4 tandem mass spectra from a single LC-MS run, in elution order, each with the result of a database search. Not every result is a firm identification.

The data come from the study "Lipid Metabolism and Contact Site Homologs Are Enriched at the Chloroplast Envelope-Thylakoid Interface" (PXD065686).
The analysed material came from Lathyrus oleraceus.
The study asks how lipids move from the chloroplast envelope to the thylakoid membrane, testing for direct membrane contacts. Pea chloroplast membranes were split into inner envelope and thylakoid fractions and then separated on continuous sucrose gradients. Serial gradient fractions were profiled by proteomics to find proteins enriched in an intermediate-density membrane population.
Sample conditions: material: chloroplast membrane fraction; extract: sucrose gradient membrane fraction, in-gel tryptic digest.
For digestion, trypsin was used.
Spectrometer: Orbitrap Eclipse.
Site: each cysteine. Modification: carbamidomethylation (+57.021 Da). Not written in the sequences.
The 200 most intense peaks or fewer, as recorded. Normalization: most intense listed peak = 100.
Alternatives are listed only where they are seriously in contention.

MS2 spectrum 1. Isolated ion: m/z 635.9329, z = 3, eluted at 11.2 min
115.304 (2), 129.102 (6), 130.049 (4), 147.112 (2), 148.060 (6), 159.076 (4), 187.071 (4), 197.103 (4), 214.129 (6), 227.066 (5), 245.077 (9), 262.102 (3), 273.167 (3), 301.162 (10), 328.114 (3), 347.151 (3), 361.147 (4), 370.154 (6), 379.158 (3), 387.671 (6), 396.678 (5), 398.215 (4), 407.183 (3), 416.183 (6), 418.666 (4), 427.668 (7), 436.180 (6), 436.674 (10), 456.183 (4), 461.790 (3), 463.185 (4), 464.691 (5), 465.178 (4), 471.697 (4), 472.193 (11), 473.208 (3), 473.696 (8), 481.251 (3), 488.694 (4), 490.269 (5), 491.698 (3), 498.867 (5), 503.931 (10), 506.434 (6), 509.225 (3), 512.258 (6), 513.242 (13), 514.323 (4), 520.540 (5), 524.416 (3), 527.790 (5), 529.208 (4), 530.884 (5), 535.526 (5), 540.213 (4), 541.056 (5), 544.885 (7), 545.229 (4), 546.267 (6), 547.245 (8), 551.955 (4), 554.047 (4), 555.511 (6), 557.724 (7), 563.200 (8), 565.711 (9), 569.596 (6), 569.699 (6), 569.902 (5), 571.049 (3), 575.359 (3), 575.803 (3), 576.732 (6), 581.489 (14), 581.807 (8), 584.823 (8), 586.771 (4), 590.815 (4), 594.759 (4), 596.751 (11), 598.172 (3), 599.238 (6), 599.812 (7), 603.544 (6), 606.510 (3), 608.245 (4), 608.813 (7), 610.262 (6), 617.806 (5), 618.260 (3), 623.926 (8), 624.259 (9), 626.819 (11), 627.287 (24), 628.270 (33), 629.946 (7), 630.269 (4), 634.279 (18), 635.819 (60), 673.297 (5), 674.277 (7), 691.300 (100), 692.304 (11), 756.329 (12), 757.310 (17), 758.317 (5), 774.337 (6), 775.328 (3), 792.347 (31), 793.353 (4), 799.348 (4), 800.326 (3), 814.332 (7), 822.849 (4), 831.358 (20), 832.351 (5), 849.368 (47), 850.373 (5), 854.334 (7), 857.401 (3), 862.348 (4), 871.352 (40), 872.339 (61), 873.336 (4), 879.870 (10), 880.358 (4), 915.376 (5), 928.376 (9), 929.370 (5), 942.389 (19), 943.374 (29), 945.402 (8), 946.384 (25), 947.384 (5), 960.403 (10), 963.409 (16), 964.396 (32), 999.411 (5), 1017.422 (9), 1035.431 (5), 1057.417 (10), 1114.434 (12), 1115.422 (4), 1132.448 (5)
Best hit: GRSPN[Deamidated]DEDANGTGSRENE (moderate, 70%); GRSPNDEDAN[Deamidated]GTGSRENE (very low, 25%)
Positional isomers that this scan does not fully resolve.
What each peak is, assuming the first:
130.049,y1-H2O
148.060,y1
159.076,int. GT
187.071,int. DA
197.103,b2-NH3
214.129,b2
245.077,y2-NH3
262.102,y2
273.167,a3
301.162,b3
328.114,int. PN[Deamidated]D
370.154,b7-H2O++
379.158,b7++
387.671,y7-H2O++
396.678,y7++
398.215,b4
416.183,y8-H2O++
427.668,b8-H2O++
436.674,b8++
463.185,b9-H2O++
472.193,b9++
473.208,y9-H2O++
473.696,y9-NH3++
513.242,b5
529.208,b10++
547.245,y4
557.724,b11++
599.238,b12-H2O++
608.245,b12++
610.262,b6-H2O
628.270,b6
634.279,y5
673.297,y6-H2O
674.277,y6-NH3
691.300,y6
692.304,y6 M+1
757.310,b7
758.317,b7 M+1
774.337,y7-H2O
775.328,y7-NH3
792.347,y7
793.353,y7 M+1
814.332,b16-NH3++
822.849,b16++
831.358,y8-H2O
832.351,y8-NH3
849.368,y8
850.373,y8 M+1
854.334,b8-H2O
871.352,b17-NH3++
872.339,b8
873.336,b8 M+1
879.870,b17++
915.376,a9
943.374,b9
945.402,y9-H2O
946.384,y9-NH3
947.384,y9-NH3 M+1
963.409,y9
1017.422,y10-NH3
1057.417,b10
1114.434,b11
1132.448,y11-NH3

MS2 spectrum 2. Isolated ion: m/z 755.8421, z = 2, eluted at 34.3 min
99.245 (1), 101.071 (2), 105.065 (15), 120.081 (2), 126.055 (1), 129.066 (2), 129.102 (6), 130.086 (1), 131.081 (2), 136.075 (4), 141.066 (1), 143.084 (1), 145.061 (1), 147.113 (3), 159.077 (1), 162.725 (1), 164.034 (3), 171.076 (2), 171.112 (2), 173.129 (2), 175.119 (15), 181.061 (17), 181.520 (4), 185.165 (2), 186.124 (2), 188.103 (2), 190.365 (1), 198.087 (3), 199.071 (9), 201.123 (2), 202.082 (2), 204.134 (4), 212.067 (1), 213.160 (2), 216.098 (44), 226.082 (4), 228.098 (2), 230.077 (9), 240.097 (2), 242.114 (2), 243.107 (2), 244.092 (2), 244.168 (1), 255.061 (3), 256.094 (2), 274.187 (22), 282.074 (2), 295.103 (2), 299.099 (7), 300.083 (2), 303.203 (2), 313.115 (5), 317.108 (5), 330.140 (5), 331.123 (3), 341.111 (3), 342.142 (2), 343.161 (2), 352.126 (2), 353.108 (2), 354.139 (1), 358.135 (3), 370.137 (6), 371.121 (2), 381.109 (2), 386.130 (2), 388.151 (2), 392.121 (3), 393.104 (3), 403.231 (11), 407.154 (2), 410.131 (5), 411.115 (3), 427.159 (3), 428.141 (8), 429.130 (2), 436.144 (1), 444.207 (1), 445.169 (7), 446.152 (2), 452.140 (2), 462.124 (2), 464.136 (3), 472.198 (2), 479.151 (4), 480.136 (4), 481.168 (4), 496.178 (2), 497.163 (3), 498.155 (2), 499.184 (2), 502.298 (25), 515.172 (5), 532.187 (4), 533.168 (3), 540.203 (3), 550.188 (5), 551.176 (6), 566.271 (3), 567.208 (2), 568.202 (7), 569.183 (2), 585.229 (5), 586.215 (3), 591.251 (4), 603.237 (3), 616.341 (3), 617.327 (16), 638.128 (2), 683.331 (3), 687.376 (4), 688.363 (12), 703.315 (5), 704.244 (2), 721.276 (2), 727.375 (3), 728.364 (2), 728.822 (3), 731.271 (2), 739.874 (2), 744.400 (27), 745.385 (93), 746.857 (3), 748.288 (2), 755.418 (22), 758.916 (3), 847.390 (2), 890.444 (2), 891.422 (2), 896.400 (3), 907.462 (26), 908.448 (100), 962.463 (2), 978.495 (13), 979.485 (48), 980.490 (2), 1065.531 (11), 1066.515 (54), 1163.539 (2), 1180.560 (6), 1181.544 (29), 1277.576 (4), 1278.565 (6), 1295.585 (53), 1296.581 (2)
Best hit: SQNDSAYGAN[Deamidated]VEVR (very high, 99%)
What each peak is:
101.071,imm(Q)
129.066,int. GA
131.081,int. SA-CO
136.075,imm(Y)
141.066,int. SA-H2O
159.077,int. SA
175.119,y1
188.103,a2
198.087,b2-H2O
199.071,b2-NH3
202.082,int. ND-CO
216.098,b2
230.077,int. ND
243.107,int. QN
244.092,int. GAN[Deamidated]
274.187,y2
299.099,int. NDS-H2O
313.115,b3-NH3
317.108,int. NDS
330.140,b3
343.161,int. GAN[Deamidated]V
358.135,int. QND
403.231,y3
407.154,int. YGAN[Deamidated]
427.159,b4-H2O
428.141,b4-NH3
445.169,b4
502.298,y4
515.172,b5-NH3
585.229,b6-H2O
586.215,b6-NH3
603.237,b6
617.327,y5
688.363,y6
703.315,y13-H2O++
727.375,y7-H2O
728.364,y7-NH3
745.385,y7
748.288,b7-H2O
890.444,y8-H2O
891.422,y8-NH3
908.448,y8
962.463,y9-NH3
979.485,y9
980.490,y9 M+1
1066.515,y10
1163.539,y11-H2O
1181.544,y11
1277.576,y12-H2O
1278.565,y12-NH3
1295.585,y12
1296.581,y12 M+1

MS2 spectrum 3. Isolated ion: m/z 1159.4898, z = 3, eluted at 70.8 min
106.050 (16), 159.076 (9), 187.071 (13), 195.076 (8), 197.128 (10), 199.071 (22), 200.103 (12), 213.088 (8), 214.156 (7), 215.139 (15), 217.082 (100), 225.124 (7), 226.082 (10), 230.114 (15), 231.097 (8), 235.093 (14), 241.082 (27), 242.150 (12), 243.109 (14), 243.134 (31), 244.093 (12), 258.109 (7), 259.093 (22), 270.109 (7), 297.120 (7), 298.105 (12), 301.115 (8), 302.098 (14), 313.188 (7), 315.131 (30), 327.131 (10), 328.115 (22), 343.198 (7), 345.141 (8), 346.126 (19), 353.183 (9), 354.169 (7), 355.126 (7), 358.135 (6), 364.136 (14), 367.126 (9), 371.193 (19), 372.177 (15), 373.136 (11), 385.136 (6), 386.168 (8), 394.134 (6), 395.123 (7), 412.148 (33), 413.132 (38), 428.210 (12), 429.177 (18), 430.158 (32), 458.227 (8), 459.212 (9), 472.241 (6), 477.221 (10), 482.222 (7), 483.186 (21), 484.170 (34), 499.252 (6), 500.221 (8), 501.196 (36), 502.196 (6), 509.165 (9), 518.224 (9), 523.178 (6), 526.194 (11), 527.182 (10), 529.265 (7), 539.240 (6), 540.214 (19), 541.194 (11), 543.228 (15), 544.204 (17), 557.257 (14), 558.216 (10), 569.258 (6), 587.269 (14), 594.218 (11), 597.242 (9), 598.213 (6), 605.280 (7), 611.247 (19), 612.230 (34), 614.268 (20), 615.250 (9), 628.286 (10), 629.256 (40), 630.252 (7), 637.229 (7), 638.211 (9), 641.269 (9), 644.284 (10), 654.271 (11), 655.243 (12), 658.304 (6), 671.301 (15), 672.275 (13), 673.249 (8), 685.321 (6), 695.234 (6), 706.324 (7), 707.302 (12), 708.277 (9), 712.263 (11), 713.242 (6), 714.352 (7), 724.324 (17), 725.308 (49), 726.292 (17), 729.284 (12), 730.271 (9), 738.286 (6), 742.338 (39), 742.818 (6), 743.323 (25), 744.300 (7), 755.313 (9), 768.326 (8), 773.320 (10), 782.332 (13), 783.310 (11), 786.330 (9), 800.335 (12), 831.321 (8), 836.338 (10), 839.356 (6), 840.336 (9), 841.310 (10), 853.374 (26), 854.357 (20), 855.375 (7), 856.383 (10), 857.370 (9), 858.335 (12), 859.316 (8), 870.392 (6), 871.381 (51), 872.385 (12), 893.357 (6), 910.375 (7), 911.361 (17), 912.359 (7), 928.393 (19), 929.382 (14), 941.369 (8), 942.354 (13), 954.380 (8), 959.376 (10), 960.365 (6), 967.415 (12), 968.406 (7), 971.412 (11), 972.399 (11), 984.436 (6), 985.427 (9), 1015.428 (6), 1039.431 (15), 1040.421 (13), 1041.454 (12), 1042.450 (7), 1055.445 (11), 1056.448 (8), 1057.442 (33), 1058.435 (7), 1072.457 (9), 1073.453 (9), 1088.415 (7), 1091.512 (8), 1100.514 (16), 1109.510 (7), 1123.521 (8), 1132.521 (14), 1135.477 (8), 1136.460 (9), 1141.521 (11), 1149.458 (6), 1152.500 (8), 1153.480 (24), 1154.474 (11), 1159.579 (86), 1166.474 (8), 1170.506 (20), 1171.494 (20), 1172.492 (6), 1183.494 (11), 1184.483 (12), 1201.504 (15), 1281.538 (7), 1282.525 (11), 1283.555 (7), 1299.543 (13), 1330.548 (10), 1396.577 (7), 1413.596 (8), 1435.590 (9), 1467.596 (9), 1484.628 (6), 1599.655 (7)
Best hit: QDADAQLEGENQNADAQLEGENQDADTQLEES selected as M+1 (high, 90%)
What each peak is:
106.050,y1
159.076,int. DA-CO
187.071,int. DA
200.103,int. AQ
214.156,int. QL-CO
215.139,int. LE-CO
217.082,y2-H2O
225.124,int. LE-H2O
226.082,b2-H2O
230.114,int. TQ
231.097,int. EE-CO
235.093,y2
241.082,int. EE-H2O
242.150,int. QL
243.109,int. NQ
243.134,int. LE
244.093,b2
258.109,int. ADA
259.093,int. EE
297.120,b3-H2O
298.105,b3-NH3
301.115,int. GEN
302.098,int. DAD
313.188,int. AQL
315.131,b3
327.131,int. DTQ-H2O
343.198,int. TQL
345.141,int. DTQ
346.126,y3-H2O
353.183,int. QLE-H2O
354.169,int. LEE-H2O
358.135,int. NQD
364.136,y3
371.193,int. QLE
372.177,int. LEE
373.136,int. DADA
386.168,int. ADAQ
412.148,b4-H2O
413.132,b4-NH3
429.177,int. GENQ
430.158,b4
458.227,int. DTQL
459.212,y4-H2O
472.241,int. TQLE
477.221,y4
483.186,b5-H2O
484.170,b5-NH3
501.196,b5
502.196,b5 M+1
587.269,y5-H2O
605.280,y5
611.247,b6-H2O
612.230,b6-NH3
629.256,b6
706.324,y6
724.324,b7-H2O
725.308,b7-NH3
742.338,b7
853.374,b8-H2O
854.357,b8-NH3
871.381,b8
872.385,b8 M+1
1039.431,b10-H2O
1040.421,b10-NH3
1057.442,b10
1135.477,y10
1153.480,precursor-NH3+++
1171.494,b11
1172.492,b11 M+1
1281.538,b12-H2O
1282.525,b12-NH3
1299.543,b12
1396.577,b13-NH3
1413.596,b13
1435.590,y13
1467.596,b14-NH3
1484.628,b14
1599.655,b15

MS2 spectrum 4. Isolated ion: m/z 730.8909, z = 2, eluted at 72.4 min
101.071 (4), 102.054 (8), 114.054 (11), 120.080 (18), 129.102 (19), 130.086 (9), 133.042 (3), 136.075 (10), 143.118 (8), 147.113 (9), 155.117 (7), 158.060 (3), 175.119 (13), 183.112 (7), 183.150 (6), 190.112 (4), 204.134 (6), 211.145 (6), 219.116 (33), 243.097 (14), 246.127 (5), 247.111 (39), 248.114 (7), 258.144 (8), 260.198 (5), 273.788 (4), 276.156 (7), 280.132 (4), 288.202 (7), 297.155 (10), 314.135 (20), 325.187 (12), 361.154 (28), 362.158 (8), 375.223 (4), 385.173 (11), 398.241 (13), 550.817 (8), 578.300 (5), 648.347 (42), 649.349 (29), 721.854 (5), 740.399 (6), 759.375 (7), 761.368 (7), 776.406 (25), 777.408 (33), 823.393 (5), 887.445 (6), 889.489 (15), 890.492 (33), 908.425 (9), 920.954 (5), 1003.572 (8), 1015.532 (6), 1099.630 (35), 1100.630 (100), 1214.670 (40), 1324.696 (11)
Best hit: M[Oxidation]VNPLLQPAAFSR selected as M+1 (very high, 99%)
What each peak is:
101.071,imm(Q)
120.080,imm(F)
175.119,y1
183.112,b2-CH4SO
219.116,a2
247.111,b2
248.114,b2 M+1
297.155,b3-CH4SO
325.187,int. NPL
361.154,b3
362.158,b3 M+1
648.347,y6
649.349,y6 M+1
759.375,y7-NH3
776.406,y7
777.408,y7 M+1
889.489,y8
890.492,y8 M+1
1099.630,y10
1100.630,y10 M+1